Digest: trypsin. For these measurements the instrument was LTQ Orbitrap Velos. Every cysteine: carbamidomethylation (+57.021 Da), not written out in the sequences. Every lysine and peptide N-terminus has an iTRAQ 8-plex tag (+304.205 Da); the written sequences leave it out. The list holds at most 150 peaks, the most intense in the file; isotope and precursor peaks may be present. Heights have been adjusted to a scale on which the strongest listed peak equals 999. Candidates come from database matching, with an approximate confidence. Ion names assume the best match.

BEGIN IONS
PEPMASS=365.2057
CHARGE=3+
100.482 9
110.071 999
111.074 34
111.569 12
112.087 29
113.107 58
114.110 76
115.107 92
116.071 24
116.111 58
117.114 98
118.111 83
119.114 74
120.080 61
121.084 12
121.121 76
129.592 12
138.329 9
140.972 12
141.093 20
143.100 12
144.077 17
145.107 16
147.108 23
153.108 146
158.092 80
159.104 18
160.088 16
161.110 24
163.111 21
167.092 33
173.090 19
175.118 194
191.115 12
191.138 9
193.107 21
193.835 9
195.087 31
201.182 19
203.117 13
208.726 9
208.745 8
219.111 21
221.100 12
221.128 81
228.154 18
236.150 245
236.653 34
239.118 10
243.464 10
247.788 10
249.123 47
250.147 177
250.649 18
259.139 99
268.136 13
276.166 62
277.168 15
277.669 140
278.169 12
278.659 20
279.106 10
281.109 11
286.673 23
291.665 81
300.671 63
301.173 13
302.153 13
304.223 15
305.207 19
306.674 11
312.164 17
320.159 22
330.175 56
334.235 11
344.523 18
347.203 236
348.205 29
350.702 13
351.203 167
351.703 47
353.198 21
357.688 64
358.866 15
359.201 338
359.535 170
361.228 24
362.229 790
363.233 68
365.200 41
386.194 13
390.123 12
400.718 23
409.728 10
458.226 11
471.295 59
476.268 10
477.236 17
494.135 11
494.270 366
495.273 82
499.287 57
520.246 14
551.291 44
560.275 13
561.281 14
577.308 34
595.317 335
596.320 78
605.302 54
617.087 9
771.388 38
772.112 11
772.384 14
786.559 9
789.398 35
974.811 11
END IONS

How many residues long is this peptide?
It contains 7 residues.

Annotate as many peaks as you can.
y1 +R 175.118 | y2 +T 276.166 | y3 +A 347.203 | y4 +F 494.270 | y5 +T 595.317 | b1 +G 362.229 | b2 +H 499.287 | b2 2+ 250.147 | b3 2+ +T 300.671 | b5 2+ +FA 409.728 | y1-NH3 158.092 | y2-NH3 259.139 | y3-NH3 330.175 | y4-H2O 476.268 | y4-NH3 477.236 | y5-H2O 577.308 | y6-H2O 2+ 357.688 | b3-H2O 2+ 291.665 | b5-H2O 2+ 400.718 | a1 334.235 | a2 471.295 | p-H2O 3+ 359.201 | int AT 173.090 | int FA-CO 191.115 | int FA 219.111 | int TF-CO 221.128 | int TF 249.123 | int TFA 320.159 | immonium H 110.071 | immonium R-NH3 112.087 | tag reporter 113.107 | tag reporter 114.110 | tag reporter 115.107 | tag reporter 116.111 | tag reporter 117.114 | tag reporter 118.111 | tag reporter 119.114 | tag reporter 121.121 | immonium H isotope 111.074 | b2 2+ isotope 250.649 | y2 isotope 277.168 | b3 2+ isotope 301.173 | y3 isotope 348.205 | p-H2O 3+ isotope 359.535 | b1 isotope 363.233 | y4 isotope 495.273 | y5 isotope 596.320

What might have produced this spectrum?
GHTFATR
Assignment confidence: 99%

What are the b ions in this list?
b1, b2, b3 and b5.

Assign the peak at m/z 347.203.
Assignment for m/z 347.203: y3, i.e. the last 3 residues (ATR), charge 1+.

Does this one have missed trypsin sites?
Missed cleavages: none.